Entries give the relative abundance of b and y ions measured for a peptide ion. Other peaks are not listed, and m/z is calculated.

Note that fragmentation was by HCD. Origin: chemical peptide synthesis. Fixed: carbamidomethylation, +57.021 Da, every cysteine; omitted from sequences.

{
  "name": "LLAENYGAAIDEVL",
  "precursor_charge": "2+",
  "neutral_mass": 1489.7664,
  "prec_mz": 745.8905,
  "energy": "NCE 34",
  "data": [[132.102,59,"y1"],[227.175,62,"b2"],[231.170,92,"y2"],[298.213,19,"b3"],[427.255,9,"b4"],[541.298,15,"b5"],[704.361,41,"b6"],[761.383,25,"b7"],[832.420,66,"b8"],[903.457,100,"b9"],[1016.541,18,"b10"],[1131.568,36,"b11"],[1260.611,17,"b12"]]
}

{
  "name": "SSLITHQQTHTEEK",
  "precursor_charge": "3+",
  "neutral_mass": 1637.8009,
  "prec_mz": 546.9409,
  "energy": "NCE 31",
  "data": [[147.113,9,"y1"],[175.071,27,"b2"],[276.155,16,"y2"],[288.155,14,"b3"],[322.156,3,"y5^2"],[401.239,3,"b4"],[405.198,5,"y3"],[500.738,2,"y8^2"],[506.246,13,"y4"],[569.268,50,"y9^2"],[617.812,1,"b11^2"],[619.792,100,"y10^2"],[643.305,9,"y5"],[676.334,81,"y11^2"],[682.334,6,"b12^2"],[732.876,68,"y12^2"],[744.352,10,"y6"],[746.855,4,"b13^2"],[767.405,6,"b7"],[776.392,18,"y13^2"],[872.411,13,"y7"],[996.511,1,"b9"],[1000.469,20,"y8"],[1137.528,4,"y9"],[1238.576,3,"y10"]]
}

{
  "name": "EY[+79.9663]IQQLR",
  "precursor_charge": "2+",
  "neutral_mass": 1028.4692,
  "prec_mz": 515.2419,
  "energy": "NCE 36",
  "data": [[175.119,42,"y1"],[288.203,37,"y2"],[373.080,14,"b2"],[416.262,63,"y3"],[486.164,2,"b3"],[544.320,100,"y4"],[657.404,62,"y5"],[900.434,10,"y6"]]
}

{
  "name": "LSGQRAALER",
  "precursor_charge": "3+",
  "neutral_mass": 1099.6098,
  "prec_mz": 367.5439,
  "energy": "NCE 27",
  "data": [[175.119,6,"y1"],[201.123,2,"b2"],[417.246,1,"y3"],[450.754,29,"y8^2"],[488.283,2,"y4"],[494.270,100,"y9^2"],[559.320,2,"y5"],[684.379,1,"b7"]]
}

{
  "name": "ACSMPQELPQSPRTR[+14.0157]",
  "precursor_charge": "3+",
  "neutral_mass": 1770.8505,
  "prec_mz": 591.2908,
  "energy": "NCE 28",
  "data": [[189.135,1,"y1"],[232.075,6,"b2"],[319.107,10,"b3"],[428.243,5,"y7^2"],[484.785,5,"y8^2"],[549.307,4,"y9^2"],[613.336,4,"y10^2"],[661.862,100,"y11^2"],[727.383,9,"y12^2"],[770.899,43,"y13^2"],[855.480,2,"y7"]]
}

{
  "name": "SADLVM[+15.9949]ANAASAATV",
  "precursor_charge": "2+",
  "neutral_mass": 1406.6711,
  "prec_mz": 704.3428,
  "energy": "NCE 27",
  "data": [[118.086,6,"y1"],[159.076,10,"b2"],[219.134,100,"y2"],[274.103,50,"b3"],[290.171,9,"y3"],[387.187,45,"b4"],[486.256,27,"b5"],[519.277,4,"y6"],[590.314,4,"y7"],[633.291,16,"b6"],[818.371,4,"b8"],[889.408,14,"b9"],[960.445,14,"b10"],[1047.478,9,"b11"],[1118.515,10,"b12"],[1189.552,9,"b13"]]
}

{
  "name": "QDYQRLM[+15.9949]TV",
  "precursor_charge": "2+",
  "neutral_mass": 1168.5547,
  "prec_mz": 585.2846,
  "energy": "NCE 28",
  "data": [[118.086,21,"y1"],[219.134,96,"y2"],[244.093,50,"b2"],[366.169,17,"y3"],[407.156,25,"b3"],[463.742,4,"y7^2"],[476.221,17,"b7^2"],[479.253,8,"y4"],[526.745,33,"b8^2"],[635.354,50,"y5"],[691.316,17,"b5"],[763.413,54,"y6"],[804.400,25,"b6"],[926.476,100,"y7"],[951.435,38,"b7"],[1041.503,50,"y8"],[1052.483,8,"b8"]]
}

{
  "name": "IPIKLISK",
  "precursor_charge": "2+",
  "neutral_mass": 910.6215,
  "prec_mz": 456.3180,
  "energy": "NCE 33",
  "data": [[147.113,11,"y1"],[211.144,10,"b2"],[234.145,14,"y2"],[347.229,4,"y3"],[351.250,1,"y6^2"],[383.265,4,"b7^2"],[399.776,100,"y7^2"],[452.323,9,"b4"],[460.313,9,"y4"],[565.407,9,"b5"],[588.408,25,"y5"],[678.491,2,"b6"],[701.492,19,"y6"],[798.545,24,"y7"]]
}

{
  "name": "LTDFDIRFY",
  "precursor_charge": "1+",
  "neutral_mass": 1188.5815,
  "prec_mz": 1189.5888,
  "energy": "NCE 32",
  "data": [[215.139,2,"b2"],[329.150,4,"y2"],[330.166,4,"b3"],[477.234,1,"b4"],[485.251,7,"y3"],[592.261,13,"b5"],[598.335,100,"y4"],[705.345,2,"b6"],[713.362,2,"y5"],[860.430,28,"y6"],[861.446,10,"b7"],[975.457,2,"y7"],[1008.515,4,"b8"]]
}